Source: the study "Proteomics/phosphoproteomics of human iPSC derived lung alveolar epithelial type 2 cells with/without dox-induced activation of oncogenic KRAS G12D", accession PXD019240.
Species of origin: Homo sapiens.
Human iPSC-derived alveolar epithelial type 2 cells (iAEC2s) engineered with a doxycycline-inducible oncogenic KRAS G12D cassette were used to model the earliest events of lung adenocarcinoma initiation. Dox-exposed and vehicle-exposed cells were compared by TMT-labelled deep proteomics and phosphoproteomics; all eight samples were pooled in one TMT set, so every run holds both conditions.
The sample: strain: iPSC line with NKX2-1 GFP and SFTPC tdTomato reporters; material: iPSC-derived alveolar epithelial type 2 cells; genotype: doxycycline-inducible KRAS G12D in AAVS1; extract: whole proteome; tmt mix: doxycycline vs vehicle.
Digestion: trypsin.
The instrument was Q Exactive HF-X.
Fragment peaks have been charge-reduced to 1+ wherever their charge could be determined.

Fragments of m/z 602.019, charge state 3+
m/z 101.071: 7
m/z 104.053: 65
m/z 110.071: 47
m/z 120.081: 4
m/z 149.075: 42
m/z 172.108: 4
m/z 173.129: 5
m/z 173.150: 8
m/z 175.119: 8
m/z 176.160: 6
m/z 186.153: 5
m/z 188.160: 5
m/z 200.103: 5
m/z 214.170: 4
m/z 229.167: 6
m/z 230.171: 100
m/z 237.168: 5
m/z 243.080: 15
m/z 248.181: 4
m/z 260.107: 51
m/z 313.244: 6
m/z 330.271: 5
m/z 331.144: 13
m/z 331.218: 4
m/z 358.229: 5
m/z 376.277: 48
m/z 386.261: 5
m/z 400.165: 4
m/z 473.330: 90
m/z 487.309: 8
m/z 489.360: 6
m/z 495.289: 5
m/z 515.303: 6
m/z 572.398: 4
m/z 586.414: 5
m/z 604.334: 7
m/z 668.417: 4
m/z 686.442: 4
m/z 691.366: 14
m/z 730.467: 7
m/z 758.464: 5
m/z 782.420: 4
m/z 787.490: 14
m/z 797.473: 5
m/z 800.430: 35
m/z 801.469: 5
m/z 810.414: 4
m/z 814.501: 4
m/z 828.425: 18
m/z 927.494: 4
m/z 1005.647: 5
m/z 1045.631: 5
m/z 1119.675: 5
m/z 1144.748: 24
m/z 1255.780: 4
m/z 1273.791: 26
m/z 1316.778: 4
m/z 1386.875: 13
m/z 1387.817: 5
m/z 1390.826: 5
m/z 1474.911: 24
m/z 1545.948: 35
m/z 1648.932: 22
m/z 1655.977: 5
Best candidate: MQASIEK[TMT6plex]GGSLPK[TMT6plex]
Estimated probability: 0.99
Lower-ranked matches: none
Calculated monoisotopic mass: 1803.0330 Da; Share of listed intensity explained: 56%; Bond coverage: 10 of 12; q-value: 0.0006; Species: Homo sapiens; Neutral mass: 1803.035 Da; Order taken from the database: M1-Q2, G9-S10
Ion assignments: y1 = 376.277, y2 = 473.330, y2^2 = 237.168, y3 = 586.414, y5 = 730.467, y6 = 787.490, y7 = 1144.748, y8 = 1273.791, y9 = 1386.875, b2 = 260.107, b3 = 331.144, y8-18 = 1255.780, y12-17 = 1655.977, b2-17 = 243.080, b4-18 = 400.165, QA-28 internal = 172.108, QA internal = 200.103, EK[TMT6plex] internal = 487.309, Q immonium = 101.071, M immonium = 104.053, cleaved tag = 230.171